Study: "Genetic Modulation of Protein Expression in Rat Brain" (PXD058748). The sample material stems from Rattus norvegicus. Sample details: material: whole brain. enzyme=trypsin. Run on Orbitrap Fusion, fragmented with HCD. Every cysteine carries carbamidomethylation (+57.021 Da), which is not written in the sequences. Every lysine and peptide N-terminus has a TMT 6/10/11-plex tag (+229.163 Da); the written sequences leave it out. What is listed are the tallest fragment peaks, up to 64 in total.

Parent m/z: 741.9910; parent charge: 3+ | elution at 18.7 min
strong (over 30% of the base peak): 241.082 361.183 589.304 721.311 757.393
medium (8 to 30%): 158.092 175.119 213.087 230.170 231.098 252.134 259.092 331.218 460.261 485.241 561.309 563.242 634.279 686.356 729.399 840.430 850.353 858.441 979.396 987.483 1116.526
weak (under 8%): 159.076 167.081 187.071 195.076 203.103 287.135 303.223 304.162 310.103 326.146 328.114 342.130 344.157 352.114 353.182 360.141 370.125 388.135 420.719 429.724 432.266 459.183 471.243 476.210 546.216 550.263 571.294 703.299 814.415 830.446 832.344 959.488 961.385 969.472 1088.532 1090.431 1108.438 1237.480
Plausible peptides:
#1 TEEPATEEEEESASDGER | 0.99
Modified residues: only the fixed ones; Monoisotopic mass: 2222.9502 Da; Error: +0.5 ppm; Protein: Striatin interacting protein 2 (Strip2, A0A8I6G7M4); Residues: 376-393; Organism: Rattus norvegicus; Order not shown by the fragments: none
Peak identities:
158.092: y1-NH3
159.076: int SA
175.119: y1
187.071: int GE
203.103: int TE-CO
213.087: int TE-H2O
230.170: intact tag
231.098: int TE
241.082: int EE-H2O
259.092: int EE
287.135: y2-NH3
303.223: a1
304.162: y2
331.218: b1
342.130: int TEE-H2O
344.157: y3-NH3
360.141: int TEE
361.183: y3
370.125: int EEE-H2O
388.135: int EEE
432.266: a2
459.183: y4-NH3
460.261: b2
476.210: y4
546.216: y5-NH3
561.309: a3
563.242: y5
571.294: b3-H2O
589.304: b3
634.279: y6
686.356: b4
703.299: y7-H2O
721.311: y7
729.399: a5
757.393: b5
830.446: a6
832.344: y8-H2O
840.430: b6-H2O
850.353: y8
858.441: b6
959.488: a7
961.385: y9-H2O
969.472: b7-H2O
979.396: y9
987.483: b7
1088.532: a8
1090.431: y10-H2O
1108.438: y10
1116.526: b8
1237.480: y11